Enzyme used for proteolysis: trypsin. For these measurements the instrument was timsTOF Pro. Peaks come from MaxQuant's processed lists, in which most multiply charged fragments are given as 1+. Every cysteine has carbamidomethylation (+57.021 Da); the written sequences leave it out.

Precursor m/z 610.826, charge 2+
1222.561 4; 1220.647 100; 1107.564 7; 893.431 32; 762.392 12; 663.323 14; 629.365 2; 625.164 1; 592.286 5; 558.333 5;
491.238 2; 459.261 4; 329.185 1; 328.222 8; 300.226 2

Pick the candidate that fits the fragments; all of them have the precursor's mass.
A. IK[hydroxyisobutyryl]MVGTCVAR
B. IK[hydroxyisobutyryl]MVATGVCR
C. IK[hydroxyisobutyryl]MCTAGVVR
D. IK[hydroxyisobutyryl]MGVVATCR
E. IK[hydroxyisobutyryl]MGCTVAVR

B - IK[hydroxyisobutyryl]MVATGVCR.

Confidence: highly likely, 90%
Peak assignments: 1220.647 -> p, 893.431 -> y_8, 663.323 -> y_6, 762.392 -> y_7, 328.222 -> b_2, 1107.564 -> y_9, 592.286 -> y_5, 558.333 -> b_4, 459.261 -> b_3, 491.238 -> y_4, 300.226 -> a_2, 629.365 -> b_5